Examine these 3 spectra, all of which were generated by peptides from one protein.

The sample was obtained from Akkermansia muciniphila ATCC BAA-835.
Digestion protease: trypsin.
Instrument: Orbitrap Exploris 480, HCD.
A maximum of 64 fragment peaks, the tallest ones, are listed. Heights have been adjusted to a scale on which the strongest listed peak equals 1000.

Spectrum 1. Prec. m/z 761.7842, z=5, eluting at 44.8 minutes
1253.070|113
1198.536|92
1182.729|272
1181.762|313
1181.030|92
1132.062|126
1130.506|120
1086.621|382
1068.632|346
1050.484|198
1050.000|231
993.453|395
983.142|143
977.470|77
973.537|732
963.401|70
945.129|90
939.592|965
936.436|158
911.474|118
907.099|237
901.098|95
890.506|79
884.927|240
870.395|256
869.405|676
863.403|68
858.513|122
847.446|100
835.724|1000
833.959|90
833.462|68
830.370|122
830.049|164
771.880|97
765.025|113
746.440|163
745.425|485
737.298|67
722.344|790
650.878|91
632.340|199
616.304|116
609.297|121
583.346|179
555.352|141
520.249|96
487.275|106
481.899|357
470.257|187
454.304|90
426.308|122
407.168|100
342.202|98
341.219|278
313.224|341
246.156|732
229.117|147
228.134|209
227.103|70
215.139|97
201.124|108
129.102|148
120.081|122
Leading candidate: KFNLEIIDILTPDGHINCPEVPELHGMDRFDAR (confidence 99%)
Peak identities:
1253.070|113 y22++
1198.536|92 ?
1182.729|272 ?
1181.762|313 ?
1181.030|92 ?
1132.062|126 ?
1130.506|120 ?
1086.621|382 b9
1068.632|346 ?
1050.484|198 ?
1050.000|231 y18++
993.453|395 y17++
983.142|143 y26+++
977.470|77 ?
973.537|732 b8
963.401|70 ?
945.129|90 ?
939.592|965 ?
936.436|158 y16++
911.474|118 ?
907.099|237 y24+++
901.098|95 ?
890.506|79 ?
884.927|240 y15++
870.395|256 ?
869.405|676 y23+++
863.403|68 ?
858.513|122 b7
847.446|100 ?
835.724|1000 y22+++
833.959|90 ?
833.462|68 ?
830.370|122 ?
830.049|164 ?
771.880|97 y13++
765.025|113 y20+++
746.440|163 ?
745.425|485 b6
737.298|67 ?
722.344|790 y12++
650.878|91 b11++
632.340|199 b5
616.304|116 ?
609.297|121 y10++
583.346|179 ?
555.352|141 ?
520.249|96 int PDGHI
487.275|106 b8++
481.899|357 y12+++
470.257|187 ?
454.304|90 ?
426.308|122 ?
407.168|100 int PDGH
342.202|98 int IID
341.219|278 ?
313.224|341 ?
246.156|732 y2
229.117|147 int ID
228.134|209 ?
227.103|70 int PE
215.139|97 int LT
201.124|108 int ID-CO
129.102|148 ?
120.081|122 immonium F
Probably co-isolated: LGGILEPVLEIQLK (2+, m/z 761.47): b3 = 228.134; b4 = 341.219; b5 = 454.304; b6 = 583.346; y8 = 939.592; y9 = 1068.632

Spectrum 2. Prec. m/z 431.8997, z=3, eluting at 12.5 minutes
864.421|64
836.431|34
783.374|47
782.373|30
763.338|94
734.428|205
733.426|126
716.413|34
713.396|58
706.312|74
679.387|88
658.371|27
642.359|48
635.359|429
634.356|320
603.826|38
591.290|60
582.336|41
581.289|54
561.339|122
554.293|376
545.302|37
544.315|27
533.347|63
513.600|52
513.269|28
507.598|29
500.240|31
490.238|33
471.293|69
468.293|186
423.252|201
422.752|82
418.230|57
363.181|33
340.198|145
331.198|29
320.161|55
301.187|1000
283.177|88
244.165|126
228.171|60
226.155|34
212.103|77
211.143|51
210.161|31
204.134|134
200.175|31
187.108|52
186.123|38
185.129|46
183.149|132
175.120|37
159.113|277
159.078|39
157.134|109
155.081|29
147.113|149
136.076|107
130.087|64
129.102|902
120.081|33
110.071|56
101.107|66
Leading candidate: SVIRDAAYSSPK (confidence 99%)
Peak identities:
864.421|64 ?
836.431|34 ?
783.374|47 ?
782.373|30 ?
763.338|94 ?
734.428|205 ?
733.426|126 ?
716.413|34 ?
713.396|58 b7
706.312|74 ?
679.387|88 ?
658.371|27 ?
642.359|48 b6
635.359|429 ?
634.356|320 ?
603.826|38 y11++
591.290|60 ?
582.336|41 ?
581.289|54 y5
561.339|122 ?
554.293|376 y10++
545.302|37 ?
544.315|27 ?
533.347|63 ?
513.600|52 ?
513.269|28 ?
507.598|29 ?
500.240|31 ?
490.238|33 ?
471.293|69 ?
468.293|186 ?
423.252|201 ?
422.752|82 ?
418.230|57 y4
363.181|33 ?
340.198|145 ?
331.198|29 y3
320.161|55 ?
301.187|1000 ?
283.177|88 ?
244.165|126 y2
228.171|60 ?
226.155|34 y2-H2O
212.103|77 ?
211.143|51 ?
210.161|31 ?
204.134|134 ?
200.175|31 ?
187.108|52 b2
186.123|38 ?
185.129|46 ?
183.149|132 ?
175.120|37 ?
159.113|277 a2
159.078|39 ?
157.134|109 ?
155.081|29 ?
147.113|149 y1
136.076|107 immonium Y
130.087|64 y1-NH3
129.102|902 y1-H2O
120.081|33 ?
110.071|56 ?
101.107|66 immonium K
Probably co-isolated: KVYGIPGK (2+, m/z 431.26): y2 = 204.134; b2 = 228.171; y3 = 301.187; y5 = 471.293; b5 = 561.339; y6 = 634.356; y7 = 733.426

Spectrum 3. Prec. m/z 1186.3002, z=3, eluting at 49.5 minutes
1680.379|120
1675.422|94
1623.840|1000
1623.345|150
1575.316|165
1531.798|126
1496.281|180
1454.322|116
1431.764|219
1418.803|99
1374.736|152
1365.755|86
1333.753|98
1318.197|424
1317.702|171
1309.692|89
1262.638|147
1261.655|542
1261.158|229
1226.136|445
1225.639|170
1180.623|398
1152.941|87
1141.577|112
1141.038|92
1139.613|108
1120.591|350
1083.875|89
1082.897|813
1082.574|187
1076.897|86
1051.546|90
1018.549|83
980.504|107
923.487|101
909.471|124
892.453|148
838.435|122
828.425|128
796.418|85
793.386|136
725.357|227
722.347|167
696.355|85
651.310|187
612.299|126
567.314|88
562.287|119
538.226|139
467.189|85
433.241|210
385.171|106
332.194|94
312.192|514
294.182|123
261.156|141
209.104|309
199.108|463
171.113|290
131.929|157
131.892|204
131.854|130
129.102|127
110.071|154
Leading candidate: TPLPSAENLLAGLDESRITLANTQAAALYETANK (confidence 90%)
Peak identities:
1680.379|120 ?
1675.422|94 ?
1623.840|1000 ?
1623.345|150 y31++
1575.316|165 ?
1531.798|126 ?
1496.281|180 ?
1454.322|116 ?
1431.764|219 ?
1418.803|99 ?
1374.736|152 b14-H2O
1365.755|86 ?
1333.753|98 ?
1318.197|424 y25++ M+1
1317.702|171 y25++
1309.692|89 ?
1262.638|147 y12-H2O
1261.655|542 y24++ M+1
1261.158|229 y24++
1226.136|445 y23++ M+1
1225.639|170 y23++
1180.623|398 precursor-NH3+++
1152.941|87 ?
1141.577|112 ?
1141.038|92 ?
1139.613|108 ?
1120.591|350 ?
1083.875|89 ?
1082.897|813 ?
1082.574|187 ?
1076.897|86 ?
1051.546|90 y10
1018.549|83 y19++
980.504|107 y9
923.487|101 b9
909.471|124 y8
892.453|148 y8-NH3
838.435|122 y7
828.425|128 ?
796.418|85 ?
793.386|136 b8-NH3
725.357|227 y6
722.347|167 ?
696.355|85 b7
651.310|187 ?
612.299|126 int PSAENL
567.314|88 b6
562.287|119 y5
538.226|139 ?
467.189|85 ?
433.241|210 y4
385.171|106 int PSAE
332.194|94 y3
312.192|514 b3
294.182|123 b3-H2O
261.156|141 y2
209.104|309 ?
199.108|463 b2
171.113|290 a2
131.929|157 ?
131.892|204 ?
131.854|130 ?
129.102|127 y1-H2O
110.071|154 ?
Probably co-isolated: HAEEALAAVLESIKEGVKESGKVQIIGFGTFATK (3+, m/z 1186.65): b2 = 209.104; b4 = 467.189; b5 = 538.226; b6 = 651.310; b7 = 722.347; y8 = 828.425

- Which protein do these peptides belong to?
  Valine--tRNA ligase (valS, B2UMS7).

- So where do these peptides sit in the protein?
  KFNLEIIDILTPDGHINCPEVPELHGMDRFDAR (289-321), TPLPSAENLLAGLDESRITLANTQAAALYETANK (718-751), SVIRDAAYSSPK (793-804).

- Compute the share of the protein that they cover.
  They cover 79 of 890 residues (9%).